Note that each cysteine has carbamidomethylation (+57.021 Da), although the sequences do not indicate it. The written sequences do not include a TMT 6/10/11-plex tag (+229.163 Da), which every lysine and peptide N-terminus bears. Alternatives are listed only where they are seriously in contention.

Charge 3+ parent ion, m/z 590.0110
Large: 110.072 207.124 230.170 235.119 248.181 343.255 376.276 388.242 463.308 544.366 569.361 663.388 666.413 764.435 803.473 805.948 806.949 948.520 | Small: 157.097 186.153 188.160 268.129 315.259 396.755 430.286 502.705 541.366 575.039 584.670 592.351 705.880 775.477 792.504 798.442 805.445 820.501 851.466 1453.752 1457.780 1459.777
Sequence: ISRPHPSTAESK - 0.99
Modifications: only the fixed ones; Theoretical neutral mass: 1767.0045 Da; Share of listed intensity explained: 65%; Bond coverage: 9 of 11; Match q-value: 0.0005; Protein match: La-related protein 4 (LARP4, Q71RC2); Protein positions: 460-471; Order not fixed by the main ion series: R3-H5
Ions assigned: 376.276 -> y1 | 463.308 -> y2 | 592.351 -> y3 | 663.388 -> y4 | 764.435 -> y5 | 851.466 -> y6 | 948.520 -> y7 | 343.255 -> b1 | 430.286 -> b2 | 820.501 -> b5 | 569.361 -> b3-NH3 | 666.413 -> b4-NH3 | 803.473 -> b5-NH3 | 315.259 -> a1 | 792.504 -> a5 | 207.124 -> PH-CO internal | 235.119 -> PH internal | 110.072 -> imm. H | 230.170 -> tag ion

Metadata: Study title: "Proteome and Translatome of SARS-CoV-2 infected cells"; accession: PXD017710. The biological material was derived from Homo sapiens. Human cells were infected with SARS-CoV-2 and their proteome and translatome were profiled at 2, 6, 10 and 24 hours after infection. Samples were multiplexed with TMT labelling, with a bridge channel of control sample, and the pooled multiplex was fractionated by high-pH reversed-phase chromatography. Experimental condition: run type: fraction series; material: cells; fraction: 8. Proteolytic enzyme: trypsin. Acquired on Q Exactive HF with HCD.